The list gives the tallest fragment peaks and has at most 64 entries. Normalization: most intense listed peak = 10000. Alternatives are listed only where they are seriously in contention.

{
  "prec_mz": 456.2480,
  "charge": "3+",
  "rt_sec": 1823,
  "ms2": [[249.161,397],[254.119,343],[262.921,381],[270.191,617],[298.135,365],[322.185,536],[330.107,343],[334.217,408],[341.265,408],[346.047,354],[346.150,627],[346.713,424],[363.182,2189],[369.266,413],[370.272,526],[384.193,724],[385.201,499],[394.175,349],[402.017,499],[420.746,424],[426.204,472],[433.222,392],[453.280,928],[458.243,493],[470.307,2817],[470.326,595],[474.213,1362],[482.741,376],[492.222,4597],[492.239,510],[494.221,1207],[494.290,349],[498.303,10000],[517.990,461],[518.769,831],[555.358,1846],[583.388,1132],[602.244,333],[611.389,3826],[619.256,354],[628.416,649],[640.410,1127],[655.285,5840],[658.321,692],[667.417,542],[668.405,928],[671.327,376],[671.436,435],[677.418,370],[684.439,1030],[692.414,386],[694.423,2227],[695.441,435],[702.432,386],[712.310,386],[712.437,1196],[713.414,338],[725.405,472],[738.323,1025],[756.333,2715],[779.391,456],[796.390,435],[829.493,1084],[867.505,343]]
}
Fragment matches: 363.182 is y3 +GMR; 492.222 is y4 +E; 655.285 is y5 +Y; 756.333 is y6 +T; 270.191 is b2 +RL; 369.266 is b3 +V; 498.303 is b4 +E; 611.389 is b5 +I; 712.437 is b6 +T; 346.150 is y3-NH3; 474.213 is y4-H2O; 738.323 is y6-H2O; 426.204 is y7-H2O^2+; 694.423 is b6-H2O; 341.265 is a3; 470.307 is a4; 583.388 is a5; 684.439 is a6
Peptide candidates:
1) RLVEITYEGMR, 90%
Modifications: none
Chemical formula: C59H99N17O18S
Mass error: +10.7 ppm
Share of listed intensity explained: 63%
Protein's organism: Caulobacter vibrioides

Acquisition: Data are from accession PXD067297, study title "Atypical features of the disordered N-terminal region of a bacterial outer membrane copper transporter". The biological source of the sample is Caulobacter vibrioides NA1000. The proteins were cleaved with trypsin. These spectra were measured on timsTOF Pro.